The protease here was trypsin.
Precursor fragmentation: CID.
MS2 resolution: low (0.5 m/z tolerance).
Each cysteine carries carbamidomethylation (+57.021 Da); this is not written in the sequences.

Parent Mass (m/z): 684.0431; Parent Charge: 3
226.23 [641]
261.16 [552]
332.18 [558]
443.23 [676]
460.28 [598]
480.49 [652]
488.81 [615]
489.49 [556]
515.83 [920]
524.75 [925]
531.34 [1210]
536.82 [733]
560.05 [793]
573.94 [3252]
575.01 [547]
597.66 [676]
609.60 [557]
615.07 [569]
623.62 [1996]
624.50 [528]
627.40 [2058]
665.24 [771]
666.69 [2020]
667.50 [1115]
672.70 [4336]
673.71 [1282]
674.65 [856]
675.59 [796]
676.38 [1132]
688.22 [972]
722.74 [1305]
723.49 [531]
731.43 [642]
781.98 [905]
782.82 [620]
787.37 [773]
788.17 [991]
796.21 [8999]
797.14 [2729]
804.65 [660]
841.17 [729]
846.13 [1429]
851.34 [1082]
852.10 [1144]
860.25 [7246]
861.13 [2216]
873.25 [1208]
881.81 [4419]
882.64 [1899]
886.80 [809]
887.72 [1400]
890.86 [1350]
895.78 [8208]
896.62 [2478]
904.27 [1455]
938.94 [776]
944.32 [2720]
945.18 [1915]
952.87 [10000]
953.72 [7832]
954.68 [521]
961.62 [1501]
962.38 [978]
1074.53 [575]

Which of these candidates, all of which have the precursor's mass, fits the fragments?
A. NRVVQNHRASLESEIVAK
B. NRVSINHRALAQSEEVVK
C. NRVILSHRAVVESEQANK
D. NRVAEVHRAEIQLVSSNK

C, that is, NRVILSHRAVVESEQANK.

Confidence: 0.99
Peak labels: {"261.16": "y(2)", "332.18": "y(3)", "443.23": "y(4)-NH3", "460.28": "y(4)", "488.81": "b(8)^2", "524.75": "b(9)^2", "531.34": "b(14)^3", "573.94": "b(10)^2 or b(15)^3", "623.62": "b(11)^2", "676.38": "y(6)", "688.22": "b(12)^2", "731.43": "b(13)^2", "796.21": "b(14)^2", "841.17": "y(15)^2", "860.25": "b(15)^2", "890.86": "y(16)^2", "895.78": "b(16)^2", "904.27": "y(8)", "952.87": "b(17)^2", "1074.53": "y(10)"}